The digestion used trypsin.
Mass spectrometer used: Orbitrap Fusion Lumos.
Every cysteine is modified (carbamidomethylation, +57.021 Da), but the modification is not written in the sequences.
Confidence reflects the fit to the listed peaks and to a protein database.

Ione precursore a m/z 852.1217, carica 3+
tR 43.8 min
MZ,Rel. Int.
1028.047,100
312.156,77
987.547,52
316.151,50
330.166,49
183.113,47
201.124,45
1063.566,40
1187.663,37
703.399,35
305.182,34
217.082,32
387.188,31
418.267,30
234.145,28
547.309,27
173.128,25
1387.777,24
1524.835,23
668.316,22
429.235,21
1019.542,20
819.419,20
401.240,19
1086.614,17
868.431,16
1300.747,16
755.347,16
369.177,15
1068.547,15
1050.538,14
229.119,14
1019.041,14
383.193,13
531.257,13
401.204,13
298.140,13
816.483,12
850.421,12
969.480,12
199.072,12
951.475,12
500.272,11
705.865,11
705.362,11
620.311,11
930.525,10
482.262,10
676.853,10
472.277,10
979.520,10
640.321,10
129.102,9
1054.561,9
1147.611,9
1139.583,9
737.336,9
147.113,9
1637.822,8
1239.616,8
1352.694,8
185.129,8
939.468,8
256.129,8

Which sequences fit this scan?
LSEVAPGTFQHSITVGNLGVEIASK (confidence 99%)

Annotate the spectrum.
y1-H2O+ at 129.10; y1+ at 147.11; a2+ at 173.13; b2-H2O+ at 183.11; internal-IA at 185.13; internal-SE-H2O at 199.07; b2+ at 201.12; internal-SE at 217.08; internal-EV at 229.12; y2+ at 234.15; internal-PGT at 256.13; internal-SEV-H2O at 298.14; y3+ at 305.18; b3-H2O+ at 312.16; internal-SEV at 316.15; b3+ at 330.17; internal-SEVA at 387.19; internal-EIAS at 401.20; y4-NH3+ at 401.24; y4+ at 418.27; b4+ at 429.24; a5+ at 472.28; b5-H2O+ at 482.26; b5+ at 500.27; internal-PGTFQ at 531.26; y5+ at 547.31; internal-PGTFQH at 668.32; y7+ at 703.40; y8+ at 816.48; y9+ at 930.53; y19++ at 979.52; y10+ at 987.55; y20-H2O++ at 1019.04; y20-NH3++ at 1019.54; y20++ at 1028.05; y21-H2O++ at 1054.56; y21++ at 1063.57; y11+ at 1086.61; y12+ at 1187.66; y13+ at 1300.75; y14+ at 1387.78; y15+ at 1524.84

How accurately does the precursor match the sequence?
Calculated m/z 852.1219 implies an error of -0.2 ppm.